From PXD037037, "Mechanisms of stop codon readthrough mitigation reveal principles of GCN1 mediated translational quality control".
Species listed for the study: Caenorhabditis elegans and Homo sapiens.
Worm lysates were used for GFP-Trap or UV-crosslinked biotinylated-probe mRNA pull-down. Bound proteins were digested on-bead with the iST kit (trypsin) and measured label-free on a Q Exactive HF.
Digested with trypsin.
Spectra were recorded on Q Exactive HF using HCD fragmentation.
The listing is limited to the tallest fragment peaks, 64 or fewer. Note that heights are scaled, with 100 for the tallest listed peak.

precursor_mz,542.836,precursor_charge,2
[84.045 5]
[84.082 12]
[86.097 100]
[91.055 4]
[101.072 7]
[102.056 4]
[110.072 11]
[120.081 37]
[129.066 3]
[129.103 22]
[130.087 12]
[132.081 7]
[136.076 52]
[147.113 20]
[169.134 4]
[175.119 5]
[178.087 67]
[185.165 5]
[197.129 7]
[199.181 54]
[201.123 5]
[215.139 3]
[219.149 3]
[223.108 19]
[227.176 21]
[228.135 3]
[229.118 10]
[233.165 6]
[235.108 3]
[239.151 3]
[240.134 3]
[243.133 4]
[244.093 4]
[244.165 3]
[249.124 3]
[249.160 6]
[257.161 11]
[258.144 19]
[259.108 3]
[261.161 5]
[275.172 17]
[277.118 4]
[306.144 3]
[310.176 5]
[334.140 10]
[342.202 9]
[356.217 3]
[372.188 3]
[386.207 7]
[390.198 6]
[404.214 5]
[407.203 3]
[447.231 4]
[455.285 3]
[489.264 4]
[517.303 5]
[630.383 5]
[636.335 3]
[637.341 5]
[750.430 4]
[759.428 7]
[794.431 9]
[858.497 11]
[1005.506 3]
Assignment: IIVELLEQK (99%)
Modifications: none
Molecular formula: C50H89N11O15
Calculated monoisotopic mass: 1083.6540 Da
Explained intensity: 54%
Bonds covered: 7 of 8
Protein match: Probable actin-related protein 2/3 complex subunit 2 (arx-4, Q8WTM6)
Residues: 10-18
Observed mass: 1083.657 Da
Order taken from the database: none
Fragment annotation:
* 84.045 = immonium E-H2O
* 84.082 = immonium K-NH3
* 86.097 = immonium L/I
* 101.072 = immonium Q
* 102.056 = immonium E
* 129.103 = y1-H2O
* 130.087 = y1-NH3
* 147.113 = y1
* 199.181 = a2
* 201.123 = VE-CO internal
* 215.139 = EL-CO internal
* 227.176 = b2
* 229.118 = VE internal
* 243.133 = EL internal
* 257.161 = y2-H2O
* 258.144 = y2-NH3
* 275.172 = y2
* 342.202 = IVE internal
* 356.217 = ELL internal
* 386.207 = y3-H2O
* 404.214 = y3
* 455.285 = b4
* 517.303 = y4
* 630.383 = y5
* 759.428 = y6
* 858.497 = y7